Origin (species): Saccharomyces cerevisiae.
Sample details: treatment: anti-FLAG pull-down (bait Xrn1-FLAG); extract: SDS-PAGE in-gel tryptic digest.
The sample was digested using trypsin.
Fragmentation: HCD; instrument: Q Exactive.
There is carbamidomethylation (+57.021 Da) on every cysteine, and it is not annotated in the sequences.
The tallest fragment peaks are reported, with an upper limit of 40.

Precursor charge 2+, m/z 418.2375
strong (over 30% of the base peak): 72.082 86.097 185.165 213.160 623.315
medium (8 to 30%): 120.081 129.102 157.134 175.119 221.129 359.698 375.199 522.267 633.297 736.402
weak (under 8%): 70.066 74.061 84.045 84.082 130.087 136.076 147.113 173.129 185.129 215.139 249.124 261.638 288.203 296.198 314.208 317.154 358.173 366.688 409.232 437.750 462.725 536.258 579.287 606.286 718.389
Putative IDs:
  VLTFAER, secure
Molecular formula: C38H62N10O11 | Error: +0.6 ppm | Intensity explained: 86% | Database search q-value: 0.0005 | Protein: Eukaryotic initiation factor 4F subunit p150 (TIF4631, P39935) | Protein positions: 297-303 | Neutral mass: 834.460 Da | Order not shown by the fragments: A5-E6
Fragment annotation: immonium L/I at 86.097, a2 at 185.165, immonium V at 72.082, y5 at 623.315, b2 at 213.160, y4 at 522.267, y3 at 375.199, y1 at 175.119, y6-H2O^2+ at 359.698, immonium F at 120.081, y6 at 736.402, int(TF-CO) at 221.129, prec-H2O^2+ at 409.232, int(LT) at 215.139, y6-H2O at 718.389, y3-NH3 at 358.173, immonium E-H2O at 84.045, int(TF) at 249.124, immonium T at 74.061, b3-H2O at 296.198, y4^2+ at 261.638, y5-NH3 at 606.286, b3 at 314.208